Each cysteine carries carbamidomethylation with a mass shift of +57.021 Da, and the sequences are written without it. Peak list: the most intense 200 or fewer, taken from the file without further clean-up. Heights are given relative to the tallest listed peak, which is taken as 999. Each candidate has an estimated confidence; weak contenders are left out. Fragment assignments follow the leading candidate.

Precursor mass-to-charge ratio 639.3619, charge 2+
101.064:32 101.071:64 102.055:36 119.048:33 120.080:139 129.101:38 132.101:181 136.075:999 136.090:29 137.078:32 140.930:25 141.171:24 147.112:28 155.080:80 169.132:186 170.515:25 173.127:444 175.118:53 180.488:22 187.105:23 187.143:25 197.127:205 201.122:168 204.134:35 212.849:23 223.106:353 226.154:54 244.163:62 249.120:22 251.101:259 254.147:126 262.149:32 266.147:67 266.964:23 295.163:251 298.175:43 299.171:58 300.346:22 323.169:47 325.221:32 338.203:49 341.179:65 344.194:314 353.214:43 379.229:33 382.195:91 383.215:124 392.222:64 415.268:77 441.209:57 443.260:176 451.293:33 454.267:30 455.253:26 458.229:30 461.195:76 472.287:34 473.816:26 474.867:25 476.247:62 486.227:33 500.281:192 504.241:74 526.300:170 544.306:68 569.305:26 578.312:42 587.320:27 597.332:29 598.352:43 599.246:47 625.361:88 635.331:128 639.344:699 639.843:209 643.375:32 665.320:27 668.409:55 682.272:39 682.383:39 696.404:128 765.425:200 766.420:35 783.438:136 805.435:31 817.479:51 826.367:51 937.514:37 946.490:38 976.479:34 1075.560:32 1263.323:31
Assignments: y1 132.10; y2 295.16; y3 382.20; y5 578.31; y6 635.33; b2 201.12; b3 298.18; b5 544.31; b6 643.38; b4-H2O 379.23; b5-H2O 526.30; b6-H2O 625.36; b7-H2O 682.38; a2 173.13; internal-VGP 254.15; internal-GPVS 341.18; internal-PVF 344.19; internal-VGPV 353.21; internal-VPVF 443.26; internal-PVFVG 500.28; internal-PVFVGP 597.33; immonium F 120.08; immonium Y 136.08; immonium Y M+1 137.08
Rank 1: TVPVFVGPVSYL, 0.99
Mods: none; Explained intensity: 45%; Cleavages seen: 8 of 11; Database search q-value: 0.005; Neutral mass: 1276.709 Da; Peptide ends: one end was not made by the enzyme; Stretches of unproven order: T1-V2, V4-F5, P8-V9

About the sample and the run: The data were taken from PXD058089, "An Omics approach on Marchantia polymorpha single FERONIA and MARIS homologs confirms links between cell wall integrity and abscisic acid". The sample originates from Marchantia polymorpha. Experimental condition: run type: fraction series; material: thallus with rhizoids; pooled conditions: Tak-1, Tak-2, Mpfer-1, Mpmri-1; extract: strong cation exchange fractionation; fraction: SCX fraction 5. Protease: trypsin. How were the spectra acquired? On Q Exactive Plus, using HCD.